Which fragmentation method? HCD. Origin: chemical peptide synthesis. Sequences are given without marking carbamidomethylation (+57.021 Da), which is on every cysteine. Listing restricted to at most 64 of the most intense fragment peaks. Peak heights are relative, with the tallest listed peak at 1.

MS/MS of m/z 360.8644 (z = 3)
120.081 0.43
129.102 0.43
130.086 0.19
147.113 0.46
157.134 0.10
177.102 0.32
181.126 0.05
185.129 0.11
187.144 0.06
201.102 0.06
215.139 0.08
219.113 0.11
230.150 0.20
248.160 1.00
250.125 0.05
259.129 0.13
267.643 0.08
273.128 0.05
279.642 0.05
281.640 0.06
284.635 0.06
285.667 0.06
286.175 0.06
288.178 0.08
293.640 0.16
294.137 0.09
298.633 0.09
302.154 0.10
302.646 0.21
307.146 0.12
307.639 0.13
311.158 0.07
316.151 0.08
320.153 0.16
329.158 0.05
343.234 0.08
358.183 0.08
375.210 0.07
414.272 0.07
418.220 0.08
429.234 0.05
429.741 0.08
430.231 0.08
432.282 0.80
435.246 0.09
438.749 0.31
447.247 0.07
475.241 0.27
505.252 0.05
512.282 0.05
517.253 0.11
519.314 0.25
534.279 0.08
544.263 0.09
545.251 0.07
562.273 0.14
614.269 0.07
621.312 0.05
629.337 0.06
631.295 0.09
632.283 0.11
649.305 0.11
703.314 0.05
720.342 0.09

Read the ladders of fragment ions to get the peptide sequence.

Precursor m/z 360.8644 at 3+ works out to 1079.571 Da neutral mass.

y ions, from the C-terminus, starting at water plus a proton (19.018):
y1 147.113: +128.095 = K
y2 248.160: +101.047 = T
y4 432.282: +184.122 = perhaps A + L/I (order unknown)
y5 519.314: +87.032 = S
Remaining mass between the last y ion and MH+: 561.26 = a gap, left open

The b series is read from the N-terminus and starts from a proton (1.007):
b ion 475.241: +474.234 = a gap, left open
b ion 562.273: +87.032 = S
b ion 649.305: +87.032 = S
b ion 720.342: +71.037 = A
Beyond the last b ion, up to the whole peptide (MH+, less water): 342.23 = a gap, left open

Joining the ladders at b 720.342 and y 248.160: 113.08 = L/I

So far the sequence reads (474.234 Da)SSALTK, with masses in place of the unread parts. Any L could be I.

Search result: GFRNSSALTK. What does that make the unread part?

- GFRN: calculated 474.234, observed 474.234
The peptide's calculated mass is 1079.572 Da.

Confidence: 99%
Peaks accounted for:
147.113	y1+
248.160	y2+
181.126	y3++
432.282	y4+
519.314	y5+
438.749	y8++
512.282	y9++
475.241	b4+
562.273	b5+
281.640	b5++
649.305	b6+
720.342	b7+
129.102	y1-H2O+
130.086	y1-NH3+
230.150	y2-H2O+
343.234	y3-H2O+
414.272	y4-H2O+
429.741	y8-H2O++
430.231	y8-NH3++
544.263	b5-H2O+
545.251	b5-NH3+
273.128	b5-NH3++
631.295	b6-H2O+
632.283	b6-NH3+
316.151	b6-H2O++
703.314	b7-NH3+
177.102	a2+
447.247	a4+
534.279	a5+
621.312	a6+
157.134	int(AL-CO)
185.129	int(AL)
187.144	int(LT-CO)
215.139	int(LT)
286.175	int(ALT)
358.183	int(RNS)
418.220	int(FRN)
505.252	int(FRNS)
120.081	imm(F)